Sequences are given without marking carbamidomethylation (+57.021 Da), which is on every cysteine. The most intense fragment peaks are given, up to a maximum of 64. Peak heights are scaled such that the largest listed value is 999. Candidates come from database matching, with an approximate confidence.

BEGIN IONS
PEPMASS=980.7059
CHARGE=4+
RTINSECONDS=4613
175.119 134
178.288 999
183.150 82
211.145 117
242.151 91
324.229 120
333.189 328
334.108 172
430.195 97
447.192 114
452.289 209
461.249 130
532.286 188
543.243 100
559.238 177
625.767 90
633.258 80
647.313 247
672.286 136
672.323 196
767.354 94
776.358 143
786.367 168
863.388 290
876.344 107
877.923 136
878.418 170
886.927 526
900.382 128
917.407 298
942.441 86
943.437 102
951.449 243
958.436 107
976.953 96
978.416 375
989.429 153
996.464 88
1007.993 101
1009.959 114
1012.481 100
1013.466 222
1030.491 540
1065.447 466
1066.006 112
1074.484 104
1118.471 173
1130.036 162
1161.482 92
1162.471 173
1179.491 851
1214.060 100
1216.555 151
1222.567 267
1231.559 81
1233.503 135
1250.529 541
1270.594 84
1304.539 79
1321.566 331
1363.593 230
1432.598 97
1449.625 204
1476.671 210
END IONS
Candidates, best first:
1. LSNDELNMLGEM(+15.99)IGEQDIEPLLQAANSDSEDAQSAR (0.99)
PTMs: oxidation on M12 | Chemical formula: C159H259N45O66S2 | Theoretical neutral mass: 3918.7735 Da | Precursor mass error: +5.3 ppm | Cleavages seen: 25 of 35 | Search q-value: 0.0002 | Source protein: RNA polymerase-associated protein RapA (rapA, P60241) | Protein positions: 365-400 | Protein's organism: Escherichia coli | Measured neutral mass: 3918.794 Da
Marked peaks: y1 at 175.119, int. PL-CO at 183.150, int. PL at 211.145, int. LQ at 242.151, int. PLL at 324.229, y3 at 333.189, int. GEM(+15.99) at 334.108, b4 at 430.195, int. LGEM(+15.99) at 447.192, int. PLLQ at 452.289, y4 at 461.249, y5 at 532.286, b5 at 559.238, y12++ at 625.767, y6 at 647.313, b6 at 672.323, y7 at 776.358, b7 at 786.367, y8 at 863.388, y17-H2O++ at 877.923, y17-NH3++ at 878.418, y17++ at 886.927, b8-NH3 at 900.382, b8 at 917.407, y18-H2O++ at 942.441, y18++ at 951.449, y9 at 978.416, y19++ at 1007.993, b9-H2O at 1012.481, b9-NH3 at 1013.466, b9 at 1030.491, y10 at 1065.447, y11-H2O at 1161.482, y11-NH3 at 1162.471, y11 at 1179.491, y23-NH3++ at 1214.060, b11 at 1216.555, y23++ at 1222.567, y12-NH3 at 1233.503, y12 at 1250.529, y24-NH3++ at 1270.594, y13-NH3 at 1304.539, y13 at 1321.566, b12 at 1363.593, y14-NH3 at 1432.598, y14 at 1449.625, b13 at 1476.671

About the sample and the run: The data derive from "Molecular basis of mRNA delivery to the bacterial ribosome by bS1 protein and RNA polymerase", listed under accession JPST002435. The sample was obtained from Escherichia coli. Enzymatic digestion was performed using trypsin. Instrument: Orbitrap Fusion Lumos; fragmentation: HCD.